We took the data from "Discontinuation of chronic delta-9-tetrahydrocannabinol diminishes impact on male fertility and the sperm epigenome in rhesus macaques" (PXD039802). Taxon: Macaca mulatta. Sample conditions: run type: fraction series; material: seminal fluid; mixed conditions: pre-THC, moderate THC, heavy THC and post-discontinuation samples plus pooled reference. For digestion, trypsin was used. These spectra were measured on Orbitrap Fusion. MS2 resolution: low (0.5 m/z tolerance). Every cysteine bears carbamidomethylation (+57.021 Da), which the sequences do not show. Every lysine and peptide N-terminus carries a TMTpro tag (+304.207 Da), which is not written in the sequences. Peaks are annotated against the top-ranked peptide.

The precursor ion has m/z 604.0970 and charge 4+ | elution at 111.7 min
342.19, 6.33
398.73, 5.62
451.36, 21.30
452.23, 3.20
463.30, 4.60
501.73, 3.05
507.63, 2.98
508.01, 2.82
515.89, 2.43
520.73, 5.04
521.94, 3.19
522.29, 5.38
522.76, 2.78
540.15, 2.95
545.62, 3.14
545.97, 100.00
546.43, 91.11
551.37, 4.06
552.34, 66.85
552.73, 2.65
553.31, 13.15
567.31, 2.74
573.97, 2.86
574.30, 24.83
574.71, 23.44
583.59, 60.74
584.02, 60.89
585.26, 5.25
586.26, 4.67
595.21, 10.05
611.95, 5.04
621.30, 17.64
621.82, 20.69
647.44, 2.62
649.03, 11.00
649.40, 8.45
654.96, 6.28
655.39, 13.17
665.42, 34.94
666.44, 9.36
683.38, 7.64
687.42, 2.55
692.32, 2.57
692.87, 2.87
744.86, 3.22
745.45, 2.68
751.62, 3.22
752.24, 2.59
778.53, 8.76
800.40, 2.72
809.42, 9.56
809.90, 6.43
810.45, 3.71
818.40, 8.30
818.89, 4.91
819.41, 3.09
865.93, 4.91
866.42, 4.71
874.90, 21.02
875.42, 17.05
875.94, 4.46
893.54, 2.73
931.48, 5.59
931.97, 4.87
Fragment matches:
y1: 451.36
y1 M+1: 452.23
b11(3+): 545.97
b2: 546.43
y2: 552.34
b12(3+): 584.02
b13(3+): 621.30
y3-H2O: 647.44
a3: 655.39
y3: 665.42
y3 M+1: 666.44
b3: 683.38
y9(2+): 687.42
b9(2+): 692.32
y10(2+): 744.86
y4: 778.53
y11(2+) or b11-H2O(2+): 809.42
b11(2+): 818.40
b12(2+): 874.90
y5: 893.54
b13(2+): 931.48
Candidates:
  LQHLEN[Deamidated]ELTHDIITK, 98%
Precursor mass error: +3.3 ppm | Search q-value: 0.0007 | Precursor neutral mass: 2412.359 Da | Residues whose order the peaks leave open: L1-Q2, L4-E5, E7-T9